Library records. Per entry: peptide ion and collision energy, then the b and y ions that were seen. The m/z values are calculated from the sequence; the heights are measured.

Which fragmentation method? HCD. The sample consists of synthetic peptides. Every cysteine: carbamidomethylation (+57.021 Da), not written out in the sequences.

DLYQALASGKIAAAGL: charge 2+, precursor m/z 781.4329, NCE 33
132.102, 67 [y1]
189.123, 87 [y2]
229.118, 90 [b2]
260.160, 33 [y3]
331.198, 10 [y4]
392.182, 59 [b3]
402.235, 9 [y5]
515.319, 6 [y6]
520.240, 32 [b4]
524.277, 15 [b10++]
580.819, 5 [b11++]
591.277, 100 [b5]
616.338, 5 [b12++]
643.414, 10 [y7]
700.435, 42 [y8]
704.361, 30 [b6]
715.886, 5 [b15++]
723.919, 5 [y15++]
775.398, 25 [b7]
787.467, 61 [y9]
858.504, 75 [y10]
862.430, 9 [b8]
971.588, 43 [y11]
1042.625, 29 [y12]
1047.547, 5 [b10]
1160.631, 16 [b11]
1170.684, 8 [y13]
1231.668, 11 [b12]
1302.705, 6 [b13]

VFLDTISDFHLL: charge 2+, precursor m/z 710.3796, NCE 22
245.186, 5 [y2]
247.144, 100 [b2]
360.228, 25 [b3]
382.245, 9 [y3]
473.256, 1 [y8++]
475.255, 22 [b4]
529.313, 13 [y4]
576.303, 19 [b5]
587.311, 25 [y10++]
588.290, 6 [b10++]
644.340, 21 [y5]
644.832, 13 [b11++]
660.845, 15 [y11++]
689.387, 22 [b6]
731.372, 83 [y6]
776.419, 4 [b7]
844.456, 38 [y7]
891.446, 4 [b8]
945.504, 34 [y8]
1038.514, 2 [b9]
1060.531, 72 [y9]
1173.615, 94 [y10]
1175.573, 5 [b10]
1320.683, 6 [y11]

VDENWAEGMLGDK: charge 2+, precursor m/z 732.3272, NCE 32
147.113, 16 [y1]
215.103, 44 [b2]
262.140, 9 [y2]
319.161, 42 [y3]
344.145, 13 [b3]
432.245, 32 [y4]
458.188, 13 [b4]
503.737, 2 [y9++]
563.286, 8 [y5]
620.307, 54 [y6]
644.267, 7 [b5]
715.305, 5 [b6]
749.350, 51 [y7]
820.387, 100 [y8]
1006.466, 38 [y9]
1120.509, 19 [y10]
1249.552, 10 [y11]
1364.579, 12 [y12]

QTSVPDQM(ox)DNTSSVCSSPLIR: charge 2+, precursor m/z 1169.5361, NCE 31
175.119, 25 [y1]
230.114, 39 [b2]
288.203, 6 [y2]
317.146, 16 [b3]
401.287, 3 [y3]
416.214, 7 [b4]
498.340, 42 [y4]
585.372, 21 [y5]
672.404, 22 [y6]
832.435, 56 [y7]
855.893, 4 [y15++]
931.503, 19 [y8]
961.933, 100 [y17++]
1011.467, 10 [y18++]
1018.535, 30 [y9]
1105.567, 55 [y10]
1206.615, 25 [y11]
1320.658, 28 [y12]
1435.685, 24 [y13]
1582.720, 9 [y14]
1710.779, 6 [y15]
1825.806, 3 [y16]
1922.858, 30 [y17]

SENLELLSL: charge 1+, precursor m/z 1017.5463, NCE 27
217.082, 16 [b2]
219.134, 11 [y2]
331.125, 51 [b3]
332.218, 4 [y3]
444.209, 47 [b4]
573.251, 92 [b5]
686.336, 100 [b6]
799.420, 54 [b7]
886.452, 16 [b8]

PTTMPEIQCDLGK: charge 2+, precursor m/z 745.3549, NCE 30
147.113, 3 [y1]
199.108, 14 [b2]
204.134, 5 [y2]
300.155, 31 [b3]
317.218, 5 [y3]
431.196, 11 [b4]
432.245, 1 [y4]
530.261, 17 [y9++]
592.276, 6 [y5]
595.781, 3 [y10++]
720.334, 9 [y6]
833.419, 6 [y7]
962.461, 5 [y8]
1059.514, 100 [y9]
1173.491, 3 [b10]
1190.554, 11 [y10]
1291.602, 16 [y11]
1392.650, 6 [y12]

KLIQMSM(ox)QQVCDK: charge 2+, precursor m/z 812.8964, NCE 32
147.113, 26 [y1]
242.186, 19 [b2]
262.140, 37 [y2]
355.270, 38 [b3]
422.170, 100 [y3]
483.329, 9 [b4]
521.239, 34 [y4]
552.781, 7 [b9++]
614.369, 6 [b5]
649.297, 19 [y5]
692.307, 4 [y11++]
739.844, 4 [b12++]
777.356, 16 [y6]
848.437, 9 [b7]
976.495, 15 [b8]
1011.423, 15 [y8]
1104.554, 18 [b9]
1142.464, 28 [y9]
1203.622, 12 [b10]
1270.522, 18 [y10]
1363.653, 4 [b11]
1383.607, 18 [y11]
1496.691, 9 [y12]

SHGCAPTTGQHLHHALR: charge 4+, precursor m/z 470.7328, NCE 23
225.098, 24 [b2]
248.653, 12 [y4++]
305.624, 24 [b6++]
356.148, 20 [b7++]
356.865, 8 [y9+++]
373.725, 4 [y6++]
390.548, 12 [y10+++]
442.150, 12 [b4]
442.254, 8 [y7++]
456.581, 72 [y12+++]
496.299, 8 [y4]
513.187, 64 [b5]
534.794, 68 [y9++]
552.611, 12 [y15+++]
585.318, 100 [y10++]
635.842, 52 [y11++]
684.368, 48 [y12++]
692.812, 8 [b13++]
711.288, 8 [b7]
719.887, 12 [y13++]

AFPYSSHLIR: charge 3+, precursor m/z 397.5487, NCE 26
175.119, 14 [y1]
219.113, 22 [b2]
269.677, 9 [y4++]
288.203, 12 [y2]
313.193, 8 [y5++]
356.709, 27 [y6++]
401.287, 18 [y3]
438.240, 53 [y7++]
486.767, 100 [y8++]
538.346, 11 [y4]
625.378, 18 [y5]
712.410, 89 [y6]
875.473, 50 [y7]

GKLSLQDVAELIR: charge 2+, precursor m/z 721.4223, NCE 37
175.119, 22 [y1]
186.124, 56 [b2]
288.203, 6 [y2]
299.208, 26 [b3]
386.240, 11 [b4]
401.287, 15 [y3]
499.324, 4 [b5]
530.330, 7 [y4]
601.367, 22 [y5]
700.435, 54 [y6]
742.409, 1 [b7]
815.462, 49 [y7]
943.521, 66 [y8]
1041.557, 1 [b10]
1056.605, 44 [y9]
1143.637, 100 [y10]
1256.721, 41 [y11]